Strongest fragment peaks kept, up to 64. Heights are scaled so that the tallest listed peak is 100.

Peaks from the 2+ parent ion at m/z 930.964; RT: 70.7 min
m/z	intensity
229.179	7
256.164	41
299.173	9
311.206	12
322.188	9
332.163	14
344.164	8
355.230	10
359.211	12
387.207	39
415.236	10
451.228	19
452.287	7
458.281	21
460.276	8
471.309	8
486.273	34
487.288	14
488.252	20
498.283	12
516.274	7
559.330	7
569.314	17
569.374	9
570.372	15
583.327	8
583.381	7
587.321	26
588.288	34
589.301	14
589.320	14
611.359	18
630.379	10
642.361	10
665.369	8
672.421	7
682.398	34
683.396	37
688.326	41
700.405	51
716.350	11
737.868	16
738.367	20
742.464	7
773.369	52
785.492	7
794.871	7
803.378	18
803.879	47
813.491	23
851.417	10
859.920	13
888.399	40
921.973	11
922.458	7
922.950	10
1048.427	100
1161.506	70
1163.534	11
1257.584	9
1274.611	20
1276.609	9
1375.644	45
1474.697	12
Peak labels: 773.369 is y6 | 888.399 is y7 | 588.288 is y4 | 451.228 is y3 | 859.920 is y14 2+ | 716.350 is y5 | 851.417 is y14-NH3 2+ | 322.188 is y2 | 922.458 is p-NH3 2+
Proposed sequence: AAVMVTLLC[+71.0371]DGQHEFR, outside chance, 30% or none of these, favoured, 70%
Precursor neutral mass: 1859.913 Da

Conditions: This one is from Adineta vaga. The enzyme used for digestion was trypsin. Note that the instrument was timsTOF Pro.